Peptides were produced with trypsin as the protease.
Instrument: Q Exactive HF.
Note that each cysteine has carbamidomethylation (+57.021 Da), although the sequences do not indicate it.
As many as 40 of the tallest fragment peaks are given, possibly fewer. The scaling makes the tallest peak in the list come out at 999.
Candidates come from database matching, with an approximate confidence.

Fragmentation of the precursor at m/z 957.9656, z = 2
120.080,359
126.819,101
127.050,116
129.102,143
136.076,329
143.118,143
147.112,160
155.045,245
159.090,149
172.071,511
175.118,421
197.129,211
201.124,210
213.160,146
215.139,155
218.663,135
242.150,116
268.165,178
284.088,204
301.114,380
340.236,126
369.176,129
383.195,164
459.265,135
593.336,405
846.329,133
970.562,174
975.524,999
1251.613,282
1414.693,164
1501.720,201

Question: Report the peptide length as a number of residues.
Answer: Its length is 17 residues.

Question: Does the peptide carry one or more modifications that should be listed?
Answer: The answer is no.

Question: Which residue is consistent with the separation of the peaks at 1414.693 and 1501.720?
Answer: The gap comes to 87.027. The residue that fits is serine (S), residue mass 87.032.

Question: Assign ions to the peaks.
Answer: 975.524 (y9), 172.071 (b2), 175.118 (y1), 593.336 (y5), 301.114 (b3), 120.080 (imm F), 136.076 (imm Y), 1251.613 (y11), 155.045 (b2-NH3), 201.124 (internal IS), 284.088 (b3-NH3), 1501.720 (y13), 268.165 (internal PGL), 1414.693 (y12)

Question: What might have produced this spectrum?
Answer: GNEISYFEPGLDAFSLR
Est. probability: 0.99
Alternatives: none close

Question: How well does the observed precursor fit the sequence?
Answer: Compared with the calculated m/z (957.9652), the error amounts to +0.4 ppm.